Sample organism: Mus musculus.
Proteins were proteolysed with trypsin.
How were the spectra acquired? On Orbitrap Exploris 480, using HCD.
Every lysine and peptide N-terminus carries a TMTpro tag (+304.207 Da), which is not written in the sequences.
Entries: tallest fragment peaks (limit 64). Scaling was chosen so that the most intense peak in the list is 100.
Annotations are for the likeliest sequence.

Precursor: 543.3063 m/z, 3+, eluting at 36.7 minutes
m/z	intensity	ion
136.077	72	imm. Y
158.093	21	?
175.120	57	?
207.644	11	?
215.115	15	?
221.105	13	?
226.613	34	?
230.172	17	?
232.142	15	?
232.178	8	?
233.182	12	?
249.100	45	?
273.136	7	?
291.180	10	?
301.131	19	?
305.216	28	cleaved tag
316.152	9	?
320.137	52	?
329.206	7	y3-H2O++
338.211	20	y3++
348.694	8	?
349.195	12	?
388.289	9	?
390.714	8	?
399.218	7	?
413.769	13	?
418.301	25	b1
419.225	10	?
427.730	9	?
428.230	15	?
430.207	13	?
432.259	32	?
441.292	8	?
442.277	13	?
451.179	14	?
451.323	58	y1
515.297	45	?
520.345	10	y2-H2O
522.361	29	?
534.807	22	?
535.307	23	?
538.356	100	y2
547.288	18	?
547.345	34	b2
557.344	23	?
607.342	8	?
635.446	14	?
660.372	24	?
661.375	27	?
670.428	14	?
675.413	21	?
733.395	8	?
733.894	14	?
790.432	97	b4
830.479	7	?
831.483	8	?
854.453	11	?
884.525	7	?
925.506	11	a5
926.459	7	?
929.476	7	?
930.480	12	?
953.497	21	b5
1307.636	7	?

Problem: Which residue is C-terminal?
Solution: Lysine, symbol K.

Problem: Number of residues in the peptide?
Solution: Residues: 8.

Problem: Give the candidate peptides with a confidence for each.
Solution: LEQDYHSK, 99%

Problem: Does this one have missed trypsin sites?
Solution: No, none.